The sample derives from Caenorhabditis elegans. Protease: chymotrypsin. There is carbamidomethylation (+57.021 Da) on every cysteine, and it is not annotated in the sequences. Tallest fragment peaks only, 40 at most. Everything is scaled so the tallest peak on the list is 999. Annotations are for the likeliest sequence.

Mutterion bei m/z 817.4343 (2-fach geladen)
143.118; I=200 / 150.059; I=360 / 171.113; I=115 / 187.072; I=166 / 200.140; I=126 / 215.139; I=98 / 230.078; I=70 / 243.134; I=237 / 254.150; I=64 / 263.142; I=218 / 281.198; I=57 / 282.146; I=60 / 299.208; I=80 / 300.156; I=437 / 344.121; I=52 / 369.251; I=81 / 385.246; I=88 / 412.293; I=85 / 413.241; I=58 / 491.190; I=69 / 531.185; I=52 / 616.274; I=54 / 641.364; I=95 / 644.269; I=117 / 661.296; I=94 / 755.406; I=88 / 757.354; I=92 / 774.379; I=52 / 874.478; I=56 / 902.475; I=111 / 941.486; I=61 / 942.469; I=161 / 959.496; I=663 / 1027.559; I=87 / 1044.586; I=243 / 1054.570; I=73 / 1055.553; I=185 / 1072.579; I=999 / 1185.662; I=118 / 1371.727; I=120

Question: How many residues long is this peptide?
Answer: 15 residues in total.

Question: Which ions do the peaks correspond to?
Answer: 150.059 [y1] | 263.142 [y2] | 200.140 [b2] | 299.208 [b3] | 412.293 [b4] | 641.364 [b6] | 755.406 [b7] | 902.475 [b8] | 959.496 [b9] | 1072.579 [b10] | 1185.662 [b11] | 1371.727 [b13] | 281.198 [b3-H2O] | 941.486 [b9-H2O] | 942.469 [b9-NH3] | 1054.570 [b10-H2O] | 1055.553 [b10-NH3] | 874.478 [a8] | 1044.586 [a10] | 143.118 [int GI-CO] | 171.113 [int GI] | 187.072 [int EG] | 215.139 [int IE-CO] | 230.078 [int ND] | 243.134 [int IE] | 282.146 [int IEG-H2O] | 300.156 [int IEG] | 344.121 [int NDN] | 413.241 [int GIIE] | 491.190 [int NDNF]

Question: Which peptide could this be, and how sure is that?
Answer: AKVINDNFGIIEGLM
How sure: 0.99
Competing matches: none

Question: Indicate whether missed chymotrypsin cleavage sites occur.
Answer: Yes, 2; the enzyme did not cut after F8 and L14.

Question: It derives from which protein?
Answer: Glyceraldehyde-3-phosphate dehydrogenase 2 (gpd-2, P17329), residues 167 to 181 (shared; other genes: 3).